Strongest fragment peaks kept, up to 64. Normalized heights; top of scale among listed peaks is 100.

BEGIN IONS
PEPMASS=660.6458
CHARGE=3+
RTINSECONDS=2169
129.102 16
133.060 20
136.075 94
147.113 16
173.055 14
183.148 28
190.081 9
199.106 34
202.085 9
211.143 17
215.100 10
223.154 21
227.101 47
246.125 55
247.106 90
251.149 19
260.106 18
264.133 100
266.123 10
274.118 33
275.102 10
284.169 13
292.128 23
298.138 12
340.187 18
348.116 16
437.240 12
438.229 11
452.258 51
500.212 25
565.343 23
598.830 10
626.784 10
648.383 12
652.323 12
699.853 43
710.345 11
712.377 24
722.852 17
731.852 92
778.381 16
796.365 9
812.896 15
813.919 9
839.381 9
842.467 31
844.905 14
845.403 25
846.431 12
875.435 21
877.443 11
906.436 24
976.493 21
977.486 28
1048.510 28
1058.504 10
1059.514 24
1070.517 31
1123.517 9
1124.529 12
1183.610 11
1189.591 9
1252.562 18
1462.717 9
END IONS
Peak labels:
147.113 → y1
284.169 → y2
452.258 → y4
565.343 → y5
712.377 → y6
875.435 → y7
438.229 → y7^2+
976.493 → y8
1123.517 → y9
1252.562 → y10
626.784 → y10^2+
1462.717 → y12
731.852 → y12^2+
796.365 → y13^2+
844.905 → y14^2+
292.128 → b2
129.102 → y1-18
648.383 → y6-64
699.853 → y12-64^2+
722.852 → y12-18^2+
812.896 → y14-64^2+
274.118 → b2-18
275.102 → b2-17
500.212 → b4-18
710.345 → b6-18
839.381 → b7-18
264.133 → a2
183.148 → internal PI-28
199.106 → internal PE-28
211.143 → internal PI
227.101 → internal PE
340.187 → internal EPI
437.240 → internal PEPI
136.075 → imm Y
845.403 → y14^2+ isotope
1124.529 → y9 isotope
Possible peptides:
- QYPEPIEM[Oxidation]TYM[Oxidation]LPAHK | very high, 99%
Formula: C89H134N20O27S2
Calculated monoisotopic mass: 1978.9169 Da
Matched intensity: 62%
Bond coverage: 12 of 15
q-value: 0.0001
Precursor neutral mass: 1978.916 Da
Order taken from the database: Q1-Y2, P5-I6, P13-A14

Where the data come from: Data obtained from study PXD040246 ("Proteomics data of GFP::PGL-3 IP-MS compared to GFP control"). Taxon: Caenorhabditis elegans. Sample conditions: material: embryos; treatment: heat stress (26 °C); extract: GFP-Trap immunoprecipitation. Enzyme used for proteolysis: trypsin. Mass spectrometer Orbitrap Exploris 480, fragmentation HCD.